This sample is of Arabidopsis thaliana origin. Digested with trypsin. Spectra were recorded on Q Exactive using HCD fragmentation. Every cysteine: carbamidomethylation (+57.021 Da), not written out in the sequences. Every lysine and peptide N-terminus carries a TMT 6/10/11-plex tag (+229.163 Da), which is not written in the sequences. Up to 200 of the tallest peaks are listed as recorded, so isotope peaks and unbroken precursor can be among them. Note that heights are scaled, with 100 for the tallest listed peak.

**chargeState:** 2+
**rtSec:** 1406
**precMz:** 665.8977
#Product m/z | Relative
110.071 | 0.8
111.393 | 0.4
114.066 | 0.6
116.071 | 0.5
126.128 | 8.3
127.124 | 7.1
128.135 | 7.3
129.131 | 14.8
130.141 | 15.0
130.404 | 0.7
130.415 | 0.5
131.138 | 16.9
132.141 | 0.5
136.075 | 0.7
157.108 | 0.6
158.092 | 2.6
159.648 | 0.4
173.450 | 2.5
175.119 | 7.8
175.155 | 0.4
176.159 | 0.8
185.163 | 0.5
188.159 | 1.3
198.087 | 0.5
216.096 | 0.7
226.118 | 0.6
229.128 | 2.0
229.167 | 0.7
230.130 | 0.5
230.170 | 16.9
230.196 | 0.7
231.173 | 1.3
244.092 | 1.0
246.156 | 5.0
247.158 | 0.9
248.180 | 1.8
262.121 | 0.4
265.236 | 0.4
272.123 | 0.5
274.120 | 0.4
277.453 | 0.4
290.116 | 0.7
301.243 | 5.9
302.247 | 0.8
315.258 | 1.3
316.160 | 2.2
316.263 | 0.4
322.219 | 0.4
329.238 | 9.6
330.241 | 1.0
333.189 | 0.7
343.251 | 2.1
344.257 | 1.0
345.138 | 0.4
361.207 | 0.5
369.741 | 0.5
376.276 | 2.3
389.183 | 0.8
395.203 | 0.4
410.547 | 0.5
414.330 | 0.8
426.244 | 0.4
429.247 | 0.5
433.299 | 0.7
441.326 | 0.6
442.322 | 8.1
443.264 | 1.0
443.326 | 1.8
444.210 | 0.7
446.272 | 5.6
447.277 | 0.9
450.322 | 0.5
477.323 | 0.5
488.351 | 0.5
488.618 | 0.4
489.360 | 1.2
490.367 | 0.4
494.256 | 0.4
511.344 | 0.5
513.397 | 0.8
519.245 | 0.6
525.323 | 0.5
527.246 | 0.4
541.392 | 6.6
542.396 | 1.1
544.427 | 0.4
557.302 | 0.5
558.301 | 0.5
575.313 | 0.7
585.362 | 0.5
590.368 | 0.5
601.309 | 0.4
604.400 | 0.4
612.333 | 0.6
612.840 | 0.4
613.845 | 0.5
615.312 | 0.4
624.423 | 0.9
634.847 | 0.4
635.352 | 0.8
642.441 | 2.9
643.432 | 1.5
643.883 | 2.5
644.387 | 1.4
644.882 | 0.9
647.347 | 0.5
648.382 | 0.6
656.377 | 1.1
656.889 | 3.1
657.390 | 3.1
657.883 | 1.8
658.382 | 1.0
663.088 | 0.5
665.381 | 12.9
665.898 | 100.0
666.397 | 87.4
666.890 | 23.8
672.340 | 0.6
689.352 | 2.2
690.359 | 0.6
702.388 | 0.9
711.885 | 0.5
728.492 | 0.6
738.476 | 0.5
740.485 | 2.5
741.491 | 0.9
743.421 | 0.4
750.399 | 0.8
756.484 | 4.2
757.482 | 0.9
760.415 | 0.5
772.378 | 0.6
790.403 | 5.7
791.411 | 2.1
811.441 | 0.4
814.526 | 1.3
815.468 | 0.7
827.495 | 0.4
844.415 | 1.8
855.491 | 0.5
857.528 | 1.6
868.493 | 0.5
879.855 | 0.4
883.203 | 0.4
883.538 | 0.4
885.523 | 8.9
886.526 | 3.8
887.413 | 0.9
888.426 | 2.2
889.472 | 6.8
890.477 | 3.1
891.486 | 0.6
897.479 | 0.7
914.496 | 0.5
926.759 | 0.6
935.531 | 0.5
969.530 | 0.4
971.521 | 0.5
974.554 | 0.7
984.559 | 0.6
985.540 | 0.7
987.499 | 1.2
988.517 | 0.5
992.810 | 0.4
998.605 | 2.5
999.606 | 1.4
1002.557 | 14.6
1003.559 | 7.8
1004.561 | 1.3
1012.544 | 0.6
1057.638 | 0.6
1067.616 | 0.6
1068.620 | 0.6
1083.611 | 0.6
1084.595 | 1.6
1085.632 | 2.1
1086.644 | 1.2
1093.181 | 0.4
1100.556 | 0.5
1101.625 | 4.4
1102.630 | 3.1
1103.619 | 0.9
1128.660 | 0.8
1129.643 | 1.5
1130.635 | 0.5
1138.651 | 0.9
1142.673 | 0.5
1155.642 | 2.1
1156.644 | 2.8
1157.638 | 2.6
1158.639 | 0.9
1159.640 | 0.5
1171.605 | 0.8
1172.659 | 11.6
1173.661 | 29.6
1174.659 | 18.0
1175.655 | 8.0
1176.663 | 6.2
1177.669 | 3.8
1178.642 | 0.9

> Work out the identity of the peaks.
y1 +R (175.12), y2 +A (246.16), y3 +S (333.19), y4 +L (446.27), y5 +E (575.31), y6 +N (689.35), y7 +T (790.40), y8 +V (889.47), y9 +L (1002.56), b1 +V (329.24), b2 +L (442.32), b3 +V (541.39), b4 +T (642.44), b5 +N (756.48), b6 +E (885.52), b7 +L (998.61), b8 +S (1085.63), y1-H2O (157.11), y1-NH3 (158.09), y2-NH3 (229.13), y3-NH3 (316.16), y4-NH3 (429.25), y5-H2O (557.30), b4-H2O (624.42), b5-H2O (738.48), b6-NH3 (868.49), a1 (301.24), a2 (414.33), a3 (513.40), a6 (857.53), a8 (1057.64), prec-H2O++ (656.89), prec-NH3++ (657.39), prec++ (665.90), internal TN-H2O (198.09), internal TN (216.10), internal NE (244.09), internal TNE (345.14), internal VTNE (444.21), intact tag (230.17), tag reporter (126.13), tag reporter (127.12), tag reporter (128.14), tag reporter (129.13), tag reporter (130.14), tag reporter (131.14), tag reporter isotope (132.14), y2-NH3 isotope (230.13), intact tag isotope (231.17), y2 isotope (247.16), a1 isotope (302.25), b1 isotope (330.24), b2 isotope (443.33), y4 isotope (447.28), b3 isotope (542.40), prec++ isotope (666.40), y6 isotope (690.36), b5 isotope (757.48), y7 isotope (791.41), b6 isotope (886.53), y8 isotope (890.48), y8 2nd isotope (891.49), b7 isotope (999.61), y9 isotope (1003.56), y9 2nd isotope (1004.56), b8 isotope (1086.64)

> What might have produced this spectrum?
{"VLVTNELSAR": "confident"}

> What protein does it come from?
DEAD-box ATP-dependent RNA helicase 47, mitochondrial (RH47, Q8W4E1), residues 460 to 469; the same sequence is also encoded elsewhere (other genes: 3).

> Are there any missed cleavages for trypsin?
The peptide contains none.